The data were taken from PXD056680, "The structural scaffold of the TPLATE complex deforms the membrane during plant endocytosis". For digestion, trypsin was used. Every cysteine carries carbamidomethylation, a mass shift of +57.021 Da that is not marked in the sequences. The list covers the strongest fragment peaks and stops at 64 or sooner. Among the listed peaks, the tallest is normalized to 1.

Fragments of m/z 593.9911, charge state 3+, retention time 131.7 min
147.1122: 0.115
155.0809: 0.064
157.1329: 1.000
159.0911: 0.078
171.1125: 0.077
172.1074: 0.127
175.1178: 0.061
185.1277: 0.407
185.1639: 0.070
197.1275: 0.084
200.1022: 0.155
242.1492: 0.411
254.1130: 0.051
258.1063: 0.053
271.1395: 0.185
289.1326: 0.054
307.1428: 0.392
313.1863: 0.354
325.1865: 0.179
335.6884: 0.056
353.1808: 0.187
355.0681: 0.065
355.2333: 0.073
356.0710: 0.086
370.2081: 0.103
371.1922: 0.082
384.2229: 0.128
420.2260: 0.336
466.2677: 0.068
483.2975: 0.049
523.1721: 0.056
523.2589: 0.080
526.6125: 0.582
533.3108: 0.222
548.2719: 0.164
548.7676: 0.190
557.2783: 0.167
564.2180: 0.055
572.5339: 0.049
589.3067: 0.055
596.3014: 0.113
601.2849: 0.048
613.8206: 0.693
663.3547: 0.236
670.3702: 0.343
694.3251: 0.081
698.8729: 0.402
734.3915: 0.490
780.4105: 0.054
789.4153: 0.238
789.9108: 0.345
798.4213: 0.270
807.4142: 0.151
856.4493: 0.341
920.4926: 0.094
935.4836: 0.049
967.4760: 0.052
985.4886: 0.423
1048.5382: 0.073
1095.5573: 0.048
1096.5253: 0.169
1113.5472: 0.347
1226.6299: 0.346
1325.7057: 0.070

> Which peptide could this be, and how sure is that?
ALQAAVLQEWHILCK, probability 99%

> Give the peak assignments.
147.1122 y1+ | 157.1329 a2+ | 159.0911 W immonium | 171.1125 int. AV | 172.1074 int. QA-CO | 185.1277 b2+ | 200.1022 int. QA | 242.1492 int. LQ | 258.1063 int. QE | 271.1395 int. QAA | 289.1326 y2-H2O+ | 307.1428 y2+ | 313.1863 b3+ | 335.6884 y5++ | 353.1808 int. LQE-H2O | 355.2333 int. AAVL | 370.2081 int. QAAV | 371.1922 int. LQE | 384.2229 b4+ | 420.2260 y3+ | 533.3108 y4+ | 548.2719 y8-H2O++ | 548.7676 y8-NH3++ | 557.2783 y8++ | 613.8206 y9++ | 663.3547 y10++ | 670.3702 y5+ | 698.8729 y11++ | 734.3915 y12++ | 789.4153 y13-H2O++ | 789.9108 y13-NH3++ | 798.4213 y13++ | 856.4493 y6+ | 967.4760 y7-H2O+ | 985.4886 y7+ | 1096.5253 y8-NH3+ | 1113.5472 y8+ | 1226.6299 y9+ | 1325.7057 y10+

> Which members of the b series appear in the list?
b2, b3 and b4.

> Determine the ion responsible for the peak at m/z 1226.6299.
Ion y9+ is the peak at m/z 1226.6299: the last 9 residues (LQEWHILCK), charge 1+.

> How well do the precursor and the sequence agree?
Calculated m/z 593.9907 implies an error of +0.7 ppm.